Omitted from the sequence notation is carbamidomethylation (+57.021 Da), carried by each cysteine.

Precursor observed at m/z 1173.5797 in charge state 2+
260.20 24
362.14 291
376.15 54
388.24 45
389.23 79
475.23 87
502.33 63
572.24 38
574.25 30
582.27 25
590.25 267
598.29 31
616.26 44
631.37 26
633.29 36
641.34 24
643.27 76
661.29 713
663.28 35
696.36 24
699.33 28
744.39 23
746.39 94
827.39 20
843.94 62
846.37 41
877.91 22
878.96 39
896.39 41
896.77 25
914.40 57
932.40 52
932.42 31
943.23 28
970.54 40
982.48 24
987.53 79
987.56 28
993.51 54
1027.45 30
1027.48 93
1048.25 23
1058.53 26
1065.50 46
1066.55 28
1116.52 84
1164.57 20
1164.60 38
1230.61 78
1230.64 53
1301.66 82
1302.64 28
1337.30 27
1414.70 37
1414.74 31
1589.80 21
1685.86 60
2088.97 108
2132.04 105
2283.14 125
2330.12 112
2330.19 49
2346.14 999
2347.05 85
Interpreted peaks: 260.20 y2 +LK, 389.23 y3 +E, 502.33 y4 +L, 631.37 y5 +E, 746.39 y6 +D, 987.53 y8 +QL, 1230.61 y10 +NE, 1301.66 y11 +A, 1414.74 y12 +I, 1685.86 y15 +PSS, 878.96 y16^2 +A, 2132.04 y19 +M(+15.99)ID, 362.14 b3 +DVM(+15.99), 475.23 b4 +I, 590.25 b5 +D, 661.29 b6 +A, 932.40 b9 +PSS, 1116.52 b11 +IA, 572.24 b5-H2O, 643.27 b6-H2O, 914.40 b9-H2O, 1027.48 b10-H2O, 633.29 a6, 1164.57 precursor-H2O^2, 2346.14 precursor, 376.15 internal-M(+15.99)ID
Proposed sequence: DVM(+15.99)IDAPSSIANEQLDELELK
Conf.: confident, 99%
Other possibilities: nothing close
Calculated mass: 2345.1308 Da; Mass error: +6.0 ppm; Backbone bonds with an ion: 14 of 20; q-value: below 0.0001; From protein: Aspartate--tRNA ligase (aspS, A0A3M7L5V3); Protein's organism: Chryseobacterium nematophagum; Order taken from the database: D1-V2, P7-S9, N12-E13, Q14-L15, L20-K21

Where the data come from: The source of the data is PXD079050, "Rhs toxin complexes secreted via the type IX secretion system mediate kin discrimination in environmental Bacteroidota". The sample analysed here came from Chryseobacterium nematophagum. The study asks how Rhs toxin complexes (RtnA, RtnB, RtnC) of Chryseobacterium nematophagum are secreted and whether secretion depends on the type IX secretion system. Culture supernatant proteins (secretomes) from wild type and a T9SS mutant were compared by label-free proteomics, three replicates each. Sample details: material: culture supernatant (secreted proteins); time: overnight culture; extract: TCA precipitation. Peptides were generated by digestion with trypsin. Analysis was carried out on timsTOF HT.